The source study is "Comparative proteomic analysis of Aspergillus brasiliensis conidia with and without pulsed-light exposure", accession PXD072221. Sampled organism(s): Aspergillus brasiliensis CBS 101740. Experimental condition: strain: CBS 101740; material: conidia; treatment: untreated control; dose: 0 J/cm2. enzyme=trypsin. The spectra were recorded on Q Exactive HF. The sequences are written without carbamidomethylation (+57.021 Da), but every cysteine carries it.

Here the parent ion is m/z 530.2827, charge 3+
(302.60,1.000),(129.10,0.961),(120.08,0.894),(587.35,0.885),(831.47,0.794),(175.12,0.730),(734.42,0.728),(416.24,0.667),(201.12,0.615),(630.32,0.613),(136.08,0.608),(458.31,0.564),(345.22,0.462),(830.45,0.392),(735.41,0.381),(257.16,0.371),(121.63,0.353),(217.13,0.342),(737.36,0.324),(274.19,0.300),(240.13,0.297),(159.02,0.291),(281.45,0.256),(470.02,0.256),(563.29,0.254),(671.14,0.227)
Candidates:
- EKGNIDTPFELAVR (99%)
Modifications: none; Calculated monoisotopic mass: 1587.8257 Da; Precursor error: +0.4 ppm; Explained intensity: 49%; Bond coverage: 7 of 13; Protein's organism: Aspergillus brasiliensis; Neutral mass: 1587.826 Da; Order taken from the database: E1-T7
Peak labels:
(302.60,1.000) "?",(129.10,0.961) "?",(120.08,0.894) "F immonium",(587.35,0.885) "y5",(831.47,0.794) "y7",(175.12,0.730) "y1",(734.42,0.728) "y6",(416.24,0.667) "y7++",(201.12,0.615) "?",(630.32,0.613) "?",(136.08,0.608) "?",(458.31,0.564) "y4",(345.22,0.462) "y3",(830.45,0.392) "?",(735.41,0.381) "?",(257.16,0.371) "y2-NH3",(121.63,0.353) "?",(217.13,0.342) "?",(737.36,0.324) "?",(274.19,0.300) "y2",(240.13,0.297) "b2-H2O",(159.02,0.291) "?",(281.45,0.256) "?",(470.02,0.256) "?",(563.29,0.254) "?",(671.14,0.227) "?"